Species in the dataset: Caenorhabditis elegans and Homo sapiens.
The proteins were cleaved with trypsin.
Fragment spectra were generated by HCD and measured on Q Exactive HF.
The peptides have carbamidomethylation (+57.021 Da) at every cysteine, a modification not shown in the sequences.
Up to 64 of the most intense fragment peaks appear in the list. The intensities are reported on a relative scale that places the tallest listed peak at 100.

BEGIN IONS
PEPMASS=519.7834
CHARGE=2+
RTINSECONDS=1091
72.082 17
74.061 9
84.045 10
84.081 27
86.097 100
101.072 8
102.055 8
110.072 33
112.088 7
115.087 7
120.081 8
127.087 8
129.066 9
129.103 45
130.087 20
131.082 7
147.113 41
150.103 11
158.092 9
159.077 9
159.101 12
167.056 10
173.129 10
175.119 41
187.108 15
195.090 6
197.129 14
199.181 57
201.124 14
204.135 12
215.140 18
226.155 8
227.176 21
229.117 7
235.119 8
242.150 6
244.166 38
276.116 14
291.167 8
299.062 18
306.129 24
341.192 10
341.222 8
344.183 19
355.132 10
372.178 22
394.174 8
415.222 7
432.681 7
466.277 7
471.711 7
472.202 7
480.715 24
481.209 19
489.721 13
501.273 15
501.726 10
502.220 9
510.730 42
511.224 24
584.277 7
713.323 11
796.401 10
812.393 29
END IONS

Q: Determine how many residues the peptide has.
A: 9 residues in total.

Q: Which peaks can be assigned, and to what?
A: 147.11 = y1+ +K, 204.14 = y2+ +G, 341.19 = y3+ +H, 584.28 = y5+ +NE, 713.32 = y6+ +E, 812.39 = y7+ +V, 227.18 = b2+ +II, 129.10 = y1-H2O+, 130.09 = y1-NH3+, 187.11 = y2-NH3+, 199.18 = a2+, 472.20 = int. VENE, 72.08 = imm. V, 84.05 = imm. E-H2O, 84.08 = imm. K-NH3, 86.10 = imm. L/I, 102.06 = imm. E, 110.07 = imm. H

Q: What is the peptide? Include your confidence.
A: IIVENEHGK [high]

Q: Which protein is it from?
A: Twitchin (unc-22, Q23551, Caenorhabditis elegans), residues 3930 to 3938.

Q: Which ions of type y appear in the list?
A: y1, y2, y3, y5, y6 and y7.

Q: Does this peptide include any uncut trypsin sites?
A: The peptide contains none.